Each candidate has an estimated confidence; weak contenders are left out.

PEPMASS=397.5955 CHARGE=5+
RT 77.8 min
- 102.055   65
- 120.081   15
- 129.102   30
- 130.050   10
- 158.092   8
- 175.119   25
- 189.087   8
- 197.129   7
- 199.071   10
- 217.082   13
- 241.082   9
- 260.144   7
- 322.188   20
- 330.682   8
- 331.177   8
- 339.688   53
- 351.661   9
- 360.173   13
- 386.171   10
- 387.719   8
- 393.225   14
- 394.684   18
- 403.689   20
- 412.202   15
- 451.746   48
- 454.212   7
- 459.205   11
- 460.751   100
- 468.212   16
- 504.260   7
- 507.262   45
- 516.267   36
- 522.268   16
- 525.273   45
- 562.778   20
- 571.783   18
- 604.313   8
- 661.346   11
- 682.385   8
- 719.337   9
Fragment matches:
175.119 y1 +R
322.188 y2 +F
393.225 y3 +A
522.268 y4 +E
339.688 y5++ +R
460.751 y7++ +EI
525.273 y8++ +E
260.144 b2 +KM
604.313 b5 +KDT
719.337 b6 +D
360.173 b6++
403.689 b7++ +S
468.212 b8++ +E
158.092 y1-NH3
504.260 y4-H2O
661.346 y5-NH3
330.682 y5-H2O++
331.177 y5-NH3++
387.719 y6-NH3++
451.746 y7-H2O++
516.267 y8-H2O++
351.661 b6-NH3++
394.684 b7-H2O++
459.205 b8-H2O++
189.087 int(DT-CO)
199.071 int(DT-H2O)
217.082 int(DT)
102.055 imm. E
120.081 imm. F
Sequence: KMKDTDSEEEIREAFR
P(correct): 99%
Other possibilities: none
Theoretical neutral mass: 1982.9368 Da | Precursor mass error: +2.2 ppm | Bond coverage: 11 of 15 | Precursor neutral mass: 1982.941 Da | Stretches of unproven order: K1-M2, K3-T5, E10-I11

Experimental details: The sample derives from Homo sapiens. Recorded for this sample: material: prostate tissue, FFPE radical prostatectomy; extract: whole cell protein extract, FASP digest; method: super-SILAC spike-in, SAX fractionation, Q Exactive. Enzyme: trypsin. Acquired with HCD fragmentation.